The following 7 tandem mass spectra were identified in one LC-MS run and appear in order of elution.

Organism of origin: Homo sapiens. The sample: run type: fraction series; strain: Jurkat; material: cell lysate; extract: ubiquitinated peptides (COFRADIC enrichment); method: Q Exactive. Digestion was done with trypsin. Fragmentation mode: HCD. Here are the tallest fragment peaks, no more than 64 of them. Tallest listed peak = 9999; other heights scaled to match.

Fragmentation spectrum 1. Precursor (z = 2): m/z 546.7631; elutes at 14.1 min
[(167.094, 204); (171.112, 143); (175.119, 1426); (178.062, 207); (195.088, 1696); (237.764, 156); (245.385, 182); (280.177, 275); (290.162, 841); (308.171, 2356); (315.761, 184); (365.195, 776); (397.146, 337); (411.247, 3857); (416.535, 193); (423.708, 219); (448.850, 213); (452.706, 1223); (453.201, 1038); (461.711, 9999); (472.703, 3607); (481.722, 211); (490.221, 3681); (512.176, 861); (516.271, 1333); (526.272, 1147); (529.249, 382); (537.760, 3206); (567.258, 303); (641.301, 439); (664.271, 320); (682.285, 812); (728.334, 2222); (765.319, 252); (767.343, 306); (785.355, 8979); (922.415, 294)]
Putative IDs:
- LGHGSDDHVR - 0.99
Molecular formula: C44H69N17O16
Interpreted peaks: y8^2+ 461.711, y7 785.355, y3 411.247, y9^2+ 490.221, precursor-H2O^2+ 537.760, b3 308.171, y6 728.334, GH internal 195.088, y1 175.119, y8-H2O^2+ 452.706, y4 526.272, y8-NH3^2+ 453.201, b3-H2O 290.162, b7 682.285, b4 365.195, y5 641.301, HGSD internal 397.146, b7-H2O 664.271, y7-H2O 767.343, b6 567.258, y8 922.415, a3 280.177, GH-CO internal 167.094, b2 171.112

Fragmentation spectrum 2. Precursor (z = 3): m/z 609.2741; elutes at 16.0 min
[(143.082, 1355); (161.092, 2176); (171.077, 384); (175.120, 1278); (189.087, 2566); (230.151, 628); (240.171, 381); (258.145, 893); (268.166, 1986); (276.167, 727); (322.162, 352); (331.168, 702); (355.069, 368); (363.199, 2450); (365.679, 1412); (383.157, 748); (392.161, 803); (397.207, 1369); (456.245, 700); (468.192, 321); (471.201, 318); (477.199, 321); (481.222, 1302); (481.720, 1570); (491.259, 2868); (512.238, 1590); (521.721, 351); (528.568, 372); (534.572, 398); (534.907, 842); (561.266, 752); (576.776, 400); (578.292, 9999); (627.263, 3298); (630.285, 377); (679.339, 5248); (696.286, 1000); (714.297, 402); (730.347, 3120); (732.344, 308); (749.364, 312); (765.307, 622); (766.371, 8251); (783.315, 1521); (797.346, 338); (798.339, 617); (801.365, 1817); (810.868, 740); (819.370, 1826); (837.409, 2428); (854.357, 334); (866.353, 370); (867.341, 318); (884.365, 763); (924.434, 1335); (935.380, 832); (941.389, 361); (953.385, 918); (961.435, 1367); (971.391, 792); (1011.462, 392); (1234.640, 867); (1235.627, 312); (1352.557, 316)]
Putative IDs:
- STPK(+42.01)EDDSSASTSQSTR - 0.90
- (+42.01)-STPKEDDSSASTSQSTR - 0.10
Molecular formula: C70H116N22O35
Interpreted peaks, assuming the first: y5 578.292, y7 766.371, y6 679.339, PK(+42.01)EDD internal 627.263, y4 491.259, b2 189.087, y3 363.199, y8 837.409, a2 161.092, PK(+42.01) internal 268.166, y15^2+ 819.370, PK(+42.01)ED internal 512.238, PK(+42.01)E internal 397.207, y9 924.434, y1 175.120, a3 258.145, b9-H2O 971.391, b8-H2O 884.365, y5-NH3 561.266, y2 276.167, y6-H2O^2+ 331.168, b4 456.245, PK(+42.01)EDDS internal 714.297, y10 1011.462, b2-H2O 171.077, PK(+42.01)-CO internal 240.171, b10-H2O^2+ 521.721, y13-H2O 1352.557

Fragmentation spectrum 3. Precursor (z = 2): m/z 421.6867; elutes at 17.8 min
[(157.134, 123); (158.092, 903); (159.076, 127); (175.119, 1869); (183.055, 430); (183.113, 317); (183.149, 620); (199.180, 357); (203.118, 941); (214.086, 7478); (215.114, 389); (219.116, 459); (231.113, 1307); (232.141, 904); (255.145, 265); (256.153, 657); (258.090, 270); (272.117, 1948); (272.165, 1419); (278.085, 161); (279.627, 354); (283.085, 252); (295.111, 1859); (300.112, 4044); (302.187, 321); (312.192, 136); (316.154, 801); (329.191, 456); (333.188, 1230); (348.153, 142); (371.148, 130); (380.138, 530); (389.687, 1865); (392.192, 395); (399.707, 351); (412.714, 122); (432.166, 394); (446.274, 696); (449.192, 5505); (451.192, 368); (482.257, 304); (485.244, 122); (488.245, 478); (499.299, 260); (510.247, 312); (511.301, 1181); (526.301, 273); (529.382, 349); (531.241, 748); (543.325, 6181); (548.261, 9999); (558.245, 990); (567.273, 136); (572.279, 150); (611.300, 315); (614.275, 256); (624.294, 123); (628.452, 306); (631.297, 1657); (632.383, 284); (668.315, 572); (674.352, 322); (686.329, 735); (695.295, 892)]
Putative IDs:
- FM(+15.99)VGC(+57.02)GR - 0.99
Molecular formula: C34H55N11O10S2
Interpreted peaks: y5 548.261, y4 449.192, y1 175.119, precursor-CH4SO^2+ 389.687, b2 295.111, y6-CH4SO 631.297, b2-CH4SO 231.113, y2 232.141, y1-NH3 158.092, y6 695.295, y6-CH4SO^2+ 316.154, y4-NH3 432.166, y2-NH3 215.114, y6^2+ 348.153

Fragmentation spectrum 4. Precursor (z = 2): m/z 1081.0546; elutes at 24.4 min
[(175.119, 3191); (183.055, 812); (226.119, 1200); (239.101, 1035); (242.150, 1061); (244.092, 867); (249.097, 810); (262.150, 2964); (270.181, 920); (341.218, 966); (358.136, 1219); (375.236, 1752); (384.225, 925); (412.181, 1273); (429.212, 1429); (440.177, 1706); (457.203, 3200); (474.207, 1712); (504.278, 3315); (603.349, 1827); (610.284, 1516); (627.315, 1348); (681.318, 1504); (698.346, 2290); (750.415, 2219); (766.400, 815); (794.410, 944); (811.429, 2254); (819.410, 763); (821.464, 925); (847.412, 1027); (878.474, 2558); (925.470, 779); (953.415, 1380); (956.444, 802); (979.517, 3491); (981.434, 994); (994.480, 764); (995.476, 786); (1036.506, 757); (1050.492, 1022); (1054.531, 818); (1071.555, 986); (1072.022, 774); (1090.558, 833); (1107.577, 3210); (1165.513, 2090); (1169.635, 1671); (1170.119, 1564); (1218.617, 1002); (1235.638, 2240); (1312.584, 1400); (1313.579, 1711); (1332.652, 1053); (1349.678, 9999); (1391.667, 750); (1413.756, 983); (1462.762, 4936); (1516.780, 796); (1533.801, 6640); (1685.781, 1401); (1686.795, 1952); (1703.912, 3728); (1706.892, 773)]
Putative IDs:
- GGENVK(+43.01)AINQQTGAFVEISR - 0.99
Molecular formula: C91H149N29O32
Interpreted peaks: y12 1349.678, y14 1533.801, y13 1462.762, y9 979.517, y4 504.278, y10 1107.577, b5 457.203, y1 175.119, y2 262.150, y8 878.474, y11 1235.638, y6 750.415, y5 603.349, y3 375.236, b5-NH3 440.177, a5 429.212, b4 358.136, y12-NH3 1332.652, y11-NH3 1218.617, b8-H2O 794.410, b3 244.092, y10-NH3 1090.558, b10 1054.531, y14-NH3 1516.780, b10-H2O 1036.506

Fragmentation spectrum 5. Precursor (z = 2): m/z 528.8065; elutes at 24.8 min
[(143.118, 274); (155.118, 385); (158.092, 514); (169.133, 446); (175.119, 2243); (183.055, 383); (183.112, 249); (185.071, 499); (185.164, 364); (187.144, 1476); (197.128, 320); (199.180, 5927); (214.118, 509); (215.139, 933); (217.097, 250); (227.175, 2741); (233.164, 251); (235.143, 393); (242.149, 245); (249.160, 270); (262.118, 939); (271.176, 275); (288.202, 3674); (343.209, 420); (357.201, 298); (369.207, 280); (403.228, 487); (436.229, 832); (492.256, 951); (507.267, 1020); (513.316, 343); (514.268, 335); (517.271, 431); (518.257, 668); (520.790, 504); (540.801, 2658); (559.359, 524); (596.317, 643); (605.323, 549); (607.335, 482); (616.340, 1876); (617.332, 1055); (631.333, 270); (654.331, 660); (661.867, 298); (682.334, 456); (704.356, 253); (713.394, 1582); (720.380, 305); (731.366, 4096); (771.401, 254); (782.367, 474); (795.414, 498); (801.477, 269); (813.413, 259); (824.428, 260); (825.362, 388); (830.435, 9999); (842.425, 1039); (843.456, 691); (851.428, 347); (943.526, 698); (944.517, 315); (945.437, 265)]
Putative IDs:
- LIVN(+0.98)VNDLR - 0.90
- LIVNVN(+0.98)DLR - 0.05
Molecular formula: C46H81N13O15
Interpreted peaks, assuming the first: y7 830.435, a2 199.180, y6 731.366, y2 288.202, b2 227.175, y1 175.119, y5 616.340, y8 943.526, y1-NH3 158.092, VN internal 214.118, y3 403.228, y4 517.271, y2-NH3 271.176, y7-NH3 813.413

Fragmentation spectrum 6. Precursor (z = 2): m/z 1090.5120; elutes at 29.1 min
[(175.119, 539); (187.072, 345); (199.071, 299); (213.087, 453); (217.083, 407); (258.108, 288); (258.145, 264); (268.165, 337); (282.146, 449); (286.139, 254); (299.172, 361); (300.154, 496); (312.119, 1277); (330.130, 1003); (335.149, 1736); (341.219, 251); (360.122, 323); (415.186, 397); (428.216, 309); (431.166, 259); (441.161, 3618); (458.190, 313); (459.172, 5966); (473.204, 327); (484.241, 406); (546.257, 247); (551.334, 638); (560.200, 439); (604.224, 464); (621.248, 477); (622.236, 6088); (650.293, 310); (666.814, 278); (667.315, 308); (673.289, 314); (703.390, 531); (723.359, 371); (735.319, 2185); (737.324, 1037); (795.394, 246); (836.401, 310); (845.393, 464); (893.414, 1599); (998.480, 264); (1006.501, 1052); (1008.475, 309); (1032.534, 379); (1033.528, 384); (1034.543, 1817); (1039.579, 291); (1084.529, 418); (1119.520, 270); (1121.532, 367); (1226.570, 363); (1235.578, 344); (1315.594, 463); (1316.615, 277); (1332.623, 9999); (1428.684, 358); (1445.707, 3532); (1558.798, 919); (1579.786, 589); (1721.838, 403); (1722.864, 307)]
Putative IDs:
- (+43.01)-ADTQYILPNDIGVSSLDC(+57.02)R - 0.90
Molecular formula: C91H146N26O34S
Interpreted peaks: y12 1332.623, y13 1445.707, y2 335.149, y8 893.414, y9 1006.501, y6 737.324, y14 1558.798, y1 175.119, y12-NH3 1315.594, DT internal 217.083, y15 1721.838, y13^2+ 723.359, y10 1121.532, y13-NH3 1428.684, y11 1235.578, y5 650.293, y7 836.401, y12^2+ 13C 667.315, DT-H2O internal 199.071, y12^2+ 666.814, DIG internal 286.139

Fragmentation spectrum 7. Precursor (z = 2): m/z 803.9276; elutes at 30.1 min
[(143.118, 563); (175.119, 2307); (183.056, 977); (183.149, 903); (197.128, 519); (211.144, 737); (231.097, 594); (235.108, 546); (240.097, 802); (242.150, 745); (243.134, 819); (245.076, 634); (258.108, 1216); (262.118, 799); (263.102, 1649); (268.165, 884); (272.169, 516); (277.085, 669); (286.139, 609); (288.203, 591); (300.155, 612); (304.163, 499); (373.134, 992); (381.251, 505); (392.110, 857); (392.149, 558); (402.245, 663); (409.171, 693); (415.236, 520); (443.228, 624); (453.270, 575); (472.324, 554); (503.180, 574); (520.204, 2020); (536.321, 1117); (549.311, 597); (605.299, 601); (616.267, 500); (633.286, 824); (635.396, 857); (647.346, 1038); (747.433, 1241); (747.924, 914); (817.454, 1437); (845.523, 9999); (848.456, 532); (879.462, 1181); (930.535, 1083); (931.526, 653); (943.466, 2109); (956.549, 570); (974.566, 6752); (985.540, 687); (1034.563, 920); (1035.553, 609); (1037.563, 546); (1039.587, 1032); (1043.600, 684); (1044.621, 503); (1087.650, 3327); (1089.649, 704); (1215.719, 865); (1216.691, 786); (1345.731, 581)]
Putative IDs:
- FN(+0.98)EQIEPIYALLR - 0.95
- FNEQ(+0.98)IEPIYALLR - 0.05
Molecular formula: C75H115N17O22
Interpreted peaks, assuming the first: y7 845.523, y8 974.566, y9 1087.650, y1 175.119, b4 520.204, b2 263.102, EQ internal 258.108, N(+0.98)EQ internal 373.134, PI-CO internal 183.149, y10 1215.719, b5 633.286, IE internal 243.134, EQ-H2O internal 240.097, QI internal 242.150, PI internal 211.144, N(+0.98)E internal 245.076, y2 288.203, IEPI internal 453.270, b4-NH3 503.180, y8-H2O 956.549, b3 392.149, y4 472.324, a2 235.108, b5-NH3 616.267